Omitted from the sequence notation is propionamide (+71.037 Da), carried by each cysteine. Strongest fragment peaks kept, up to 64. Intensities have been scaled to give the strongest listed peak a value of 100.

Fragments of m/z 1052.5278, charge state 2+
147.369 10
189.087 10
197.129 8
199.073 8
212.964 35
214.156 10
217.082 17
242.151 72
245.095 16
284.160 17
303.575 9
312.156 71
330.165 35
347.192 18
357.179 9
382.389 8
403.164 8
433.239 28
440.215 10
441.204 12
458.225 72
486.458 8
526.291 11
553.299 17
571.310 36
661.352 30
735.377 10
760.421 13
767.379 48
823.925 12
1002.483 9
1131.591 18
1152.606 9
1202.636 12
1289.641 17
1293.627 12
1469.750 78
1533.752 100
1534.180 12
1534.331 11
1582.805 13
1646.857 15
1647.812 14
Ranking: {"DTLQLPM[+15.9949]SAEELVEVSQAK": "confident, 99%"}
Molecular formula: C89H150N22O34S
Precursor mass error: +0.2 ppm
Explained intensity: 75%
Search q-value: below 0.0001
Protein: Pseudouridine 5'-phosphatase (PUDP, A0AAA9TKF0)
Observed mass: 2103.041 Da
Stretches of unproven order: D1-T2, P6-S8, E10-L12, E14-V15, S16-K19
Fragment matches: {"y4": 433.24, "y6": 661.35, "y7": 760.42, "y10": 1131.59, "y11": 1202.64, "y14": 1533.75, "y14 2+": 767.38, "y15 2+": 823.93, "b2": 217.08, "b3": 330.17, "b4": 458.23, "b5": 571.31, "y14-CH4SO": 1469.75, "y14-CH4SO 2+": 735.38, "b2-H2O": 199.07, "b3-H2O": 312.16, "b4-H2O": 440.22, "b4-NH3": 441.20, "b5-H2O": 553.30, "a2": 189.09, "int LQ-CO": 214.16, "int LQ": 242.15, "int PM[+15.9949]": 245.10, "int PM[+15.9949]SA": 403.16}

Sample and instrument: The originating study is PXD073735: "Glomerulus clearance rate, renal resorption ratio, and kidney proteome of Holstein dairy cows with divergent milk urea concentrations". Sample source (organism): Bos taurus. The sample: strain: German Holstein; material: kidney cortex and medulla; medium: total mixed ration, 15% crude protein. Digestion: trypsin. Note that the instrument was Q Exactive HF.